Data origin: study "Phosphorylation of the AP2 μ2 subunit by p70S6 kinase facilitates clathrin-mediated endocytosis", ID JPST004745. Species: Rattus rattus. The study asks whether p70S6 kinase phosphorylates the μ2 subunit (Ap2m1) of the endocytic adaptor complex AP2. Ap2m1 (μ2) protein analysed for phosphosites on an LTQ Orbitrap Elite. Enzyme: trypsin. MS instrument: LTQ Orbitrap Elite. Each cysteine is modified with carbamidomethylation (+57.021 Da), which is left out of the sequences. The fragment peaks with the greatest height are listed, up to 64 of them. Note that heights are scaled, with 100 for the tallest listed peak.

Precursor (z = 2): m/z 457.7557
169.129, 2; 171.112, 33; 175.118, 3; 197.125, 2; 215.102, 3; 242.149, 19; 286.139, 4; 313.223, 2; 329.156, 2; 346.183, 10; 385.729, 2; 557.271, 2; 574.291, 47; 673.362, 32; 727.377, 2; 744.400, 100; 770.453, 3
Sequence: VAAVPASGSR
Probability correct: 85%
Other possibilities: n/a
Chemical formula: C38H67N13O13 | Monoisotopic mass: 913.4981 Da | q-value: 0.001 | Source protein: calcium/calmodulin-dependent protein kinase (Camk2b, G3V9G3) | Location: 131-140 | Measured neutral mass: 913.497 Da
Ions assigned:
* 744.400 = y8
* 574.291 = y6
* 171.112 = b2
* 673.362 = y7
* 242.149 = b3
* 175.118 = y1
* 557.271 = y6-NH3
* 727.377 = y8-NH3